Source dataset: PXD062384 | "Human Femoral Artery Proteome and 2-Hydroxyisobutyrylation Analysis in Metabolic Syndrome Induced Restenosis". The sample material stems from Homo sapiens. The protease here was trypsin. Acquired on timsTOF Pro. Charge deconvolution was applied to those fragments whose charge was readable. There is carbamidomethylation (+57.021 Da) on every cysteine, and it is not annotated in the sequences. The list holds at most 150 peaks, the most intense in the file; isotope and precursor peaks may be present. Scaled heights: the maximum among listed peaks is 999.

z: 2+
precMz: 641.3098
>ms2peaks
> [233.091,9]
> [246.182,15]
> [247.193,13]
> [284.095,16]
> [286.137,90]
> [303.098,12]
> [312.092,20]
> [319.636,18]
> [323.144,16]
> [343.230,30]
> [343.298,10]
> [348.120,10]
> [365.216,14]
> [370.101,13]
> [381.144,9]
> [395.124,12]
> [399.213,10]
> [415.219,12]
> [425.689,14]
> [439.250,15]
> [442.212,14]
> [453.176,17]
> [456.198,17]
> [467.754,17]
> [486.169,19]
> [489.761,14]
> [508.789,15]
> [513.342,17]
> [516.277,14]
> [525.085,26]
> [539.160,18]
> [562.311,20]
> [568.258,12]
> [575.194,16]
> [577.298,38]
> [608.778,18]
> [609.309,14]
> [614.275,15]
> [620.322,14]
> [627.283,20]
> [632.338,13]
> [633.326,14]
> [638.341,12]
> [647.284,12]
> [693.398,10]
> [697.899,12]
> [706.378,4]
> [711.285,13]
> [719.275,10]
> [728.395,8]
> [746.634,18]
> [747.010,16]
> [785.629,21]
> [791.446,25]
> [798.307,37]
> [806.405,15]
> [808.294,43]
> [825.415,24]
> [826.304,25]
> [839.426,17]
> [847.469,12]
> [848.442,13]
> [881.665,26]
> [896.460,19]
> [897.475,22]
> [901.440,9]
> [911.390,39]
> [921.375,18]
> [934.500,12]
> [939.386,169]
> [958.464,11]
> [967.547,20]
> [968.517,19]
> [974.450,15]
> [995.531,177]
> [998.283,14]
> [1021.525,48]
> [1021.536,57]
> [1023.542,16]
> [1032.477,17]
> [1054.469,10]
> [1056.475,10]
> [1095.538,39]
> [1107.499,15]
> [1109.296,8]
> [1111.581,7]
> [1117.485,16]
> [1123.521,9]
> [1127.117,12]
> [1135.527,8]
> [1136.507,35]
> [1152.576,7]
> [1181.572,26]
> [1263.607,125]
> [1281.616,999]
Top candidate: none found
Neutral mass: 1280.605 Da